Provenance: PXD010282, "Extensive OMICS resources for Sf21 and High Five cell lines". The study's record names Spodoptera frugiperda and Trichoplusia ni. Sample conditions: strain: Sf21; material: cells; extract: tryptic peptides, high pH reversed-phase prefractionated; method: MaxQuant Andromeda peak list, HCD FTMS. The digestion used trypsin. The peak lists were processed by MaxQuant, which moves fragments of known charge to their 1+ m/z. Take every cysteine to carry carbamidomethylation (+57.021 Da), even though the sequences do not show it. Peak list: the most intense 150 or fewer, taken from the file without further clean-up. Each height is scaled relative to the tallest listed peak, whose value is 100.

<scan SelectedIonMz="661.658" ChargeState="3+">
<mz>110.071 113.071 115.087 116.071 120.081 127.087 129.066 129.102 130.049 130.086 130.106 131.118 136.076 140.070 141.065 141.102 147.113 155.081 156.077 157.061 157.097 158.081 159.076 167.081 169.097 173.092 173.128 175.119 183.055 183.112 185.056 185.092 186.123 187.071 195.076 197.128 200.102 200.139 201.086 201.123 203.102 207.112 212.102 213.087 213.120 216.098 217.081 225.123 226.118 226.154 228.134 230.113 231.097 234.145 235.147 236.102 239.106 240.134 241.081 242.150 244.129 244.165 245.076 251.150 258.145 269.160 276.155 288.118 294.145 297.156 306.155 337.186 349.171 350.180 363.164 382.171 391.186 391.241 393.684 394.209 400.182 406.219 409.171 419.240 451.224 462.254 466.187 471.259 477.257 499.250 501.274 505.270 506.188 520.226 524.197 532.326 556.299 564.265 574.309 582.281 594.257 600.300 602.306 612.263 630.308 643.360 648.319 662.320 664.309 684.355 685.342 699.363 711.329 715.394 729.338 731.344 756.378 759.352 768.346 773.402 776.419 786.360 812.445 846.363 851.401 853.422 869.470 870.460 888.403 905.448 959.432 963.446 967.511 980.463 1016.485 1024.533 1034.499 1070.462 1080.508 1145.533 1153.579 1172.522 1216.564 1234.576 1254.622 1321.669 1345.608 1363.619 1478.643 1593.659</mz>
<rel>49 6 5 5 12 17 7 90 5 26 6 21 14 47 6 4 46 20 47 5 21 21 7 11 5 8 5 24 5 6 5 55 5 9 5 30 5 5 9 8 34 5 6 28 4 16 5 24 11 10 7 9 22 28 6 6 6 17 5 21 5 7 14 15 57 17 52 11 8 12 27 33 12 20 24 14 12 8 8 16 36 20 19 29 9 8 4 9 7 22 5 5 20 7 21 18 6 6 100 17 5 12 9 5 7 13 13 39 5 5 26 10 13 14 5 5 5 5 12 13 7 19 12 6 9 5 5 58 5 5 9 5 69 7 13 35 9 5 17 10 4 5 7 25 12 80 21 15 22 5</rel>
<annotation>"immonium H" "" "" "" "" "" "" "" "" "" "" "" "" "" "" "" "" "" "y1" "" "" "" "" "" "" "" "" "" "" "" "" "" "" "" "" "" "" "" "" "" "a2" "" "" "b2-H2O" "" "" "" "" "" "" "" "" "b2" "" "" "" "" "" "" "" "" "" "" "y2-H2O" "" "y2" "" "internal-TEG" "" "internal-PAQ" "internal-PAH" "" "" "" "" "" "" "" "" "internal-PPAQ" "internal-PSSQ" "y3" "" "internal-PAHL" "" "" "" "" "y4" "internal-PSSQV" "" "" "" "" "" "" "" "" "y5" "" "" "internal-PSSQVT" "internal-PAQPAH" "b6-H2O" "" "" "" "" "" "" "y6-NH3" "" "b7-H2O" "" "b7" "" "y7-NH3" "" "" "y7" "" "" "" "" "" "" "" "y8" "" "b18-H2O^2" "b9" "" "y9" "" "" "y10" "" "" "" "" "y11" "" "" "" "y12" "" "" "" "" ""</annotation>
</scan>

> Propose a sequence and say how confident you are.
1) ETPSSQVTEGPPAQPAHLH - 0.99

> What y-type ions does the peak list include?
y1, y2, y3, y4, y5, y7, y8, y9, y10, y11 and y12.

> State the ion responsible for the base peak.
Peak at m/z 574.309, assigned y5: the last 5 residues (PAHLH), charge 1+.

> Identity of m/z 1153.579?
You are looking at y11 at m/z 1153.579, which corresponds to the last 11 residues (EGPPAQPAHLH), charge 1+.

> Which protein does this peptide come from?
Receptor-mediated endocytosis protein 6 homolog isoform X1 (LOC118263073, A0A9R0EWY9, Spodoptera frugiperda), residues 697 to 715 (other genes whose proteins hold it: 1).